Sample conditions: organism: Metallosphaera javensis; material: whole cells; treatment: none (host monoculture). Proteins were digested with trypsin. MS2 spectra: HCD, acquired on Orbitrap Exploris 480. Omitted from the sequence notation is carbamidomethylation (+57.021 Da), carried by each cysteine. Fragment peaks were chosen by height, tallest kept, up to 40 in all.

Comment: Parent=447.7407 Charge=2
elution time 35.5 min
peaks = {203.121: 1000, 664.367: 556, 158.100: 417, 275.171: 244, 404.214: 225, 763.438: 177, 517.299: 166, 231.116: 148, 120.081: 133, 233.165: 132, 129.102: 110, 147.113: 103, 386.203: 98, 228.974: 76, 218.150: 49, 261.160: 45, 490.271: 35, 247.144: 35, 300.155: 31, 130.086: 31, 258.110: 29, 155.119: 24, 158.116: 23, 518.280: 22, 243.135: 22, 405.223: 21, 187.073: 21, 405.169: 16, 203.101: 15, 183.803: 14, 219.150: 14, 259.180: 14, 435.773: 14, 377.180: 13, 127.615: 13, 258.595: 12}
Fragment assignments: y1 +K at 147.113, y2 +A at 218.150, y3 +G at 275.171, y4 +E at 404.214, y5 +I at 517.299, y6 +F at 664.367, y7 +V at 763.438, b2 +MV at 231.116, y1-H2O at 129.102, y1-NH3 at 130.086, y4-H2O at 386.203, a2 at 203.121, internal EG at 187.073, internal VF-CO at 219.150, internal FI-CO at 233.165, internal IE at 243.135, internal VF at 247.144, internal EGA at 258.110, internal FI at 261.160, internal IEG at 300.155, F immonium at 120.081
Plausible peptides:
* MVFIEGAK (prob. 99%)
Mods: none
Precursor error: -1.4 ppm
Matched intensity: 82%
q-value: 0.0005
Residues the ladder does not order: none